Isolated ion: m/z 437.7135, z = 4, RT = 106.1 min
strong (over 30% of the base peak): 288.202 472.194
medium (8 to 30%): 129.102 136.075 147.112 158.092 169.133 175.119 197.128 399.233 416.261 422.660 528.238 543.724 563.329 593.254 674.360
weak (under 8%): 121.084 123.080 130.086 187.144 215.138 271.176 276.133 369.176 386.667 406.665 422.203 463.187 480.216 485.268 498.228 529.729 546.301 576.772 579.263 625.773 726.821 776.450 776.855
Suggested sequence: VPVGDQPPDIEFQIR + a calcium ion in place of two protons (+37.947 Da) (site open)
ID confidence: 90%
Taxon: Mus musculus | Precursor neutral mass: 1746.825 Da
Ion assignments: 158.09 y1-NH3, 169.13 a2, 175.12 y1, 197.13 b2, 271.18 y2-NH3, 276.13 internal FQ, 288.20 y2, 369.18 internal PVGD, 399.23 y3-NH3, 416.26 y3, 546.30 y4-NH3, 563.33 y4, 576.77 y9^2, 674.36 y5-H2O, 726.82 y12^2

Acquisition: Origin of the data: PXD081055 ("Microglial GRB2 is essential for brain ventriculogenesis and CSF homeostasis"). The specimen is from Mus musculus. Proteins were proteolysed with trypsin. How were the spectra acquired? On Q Exactive Plus, using HCD.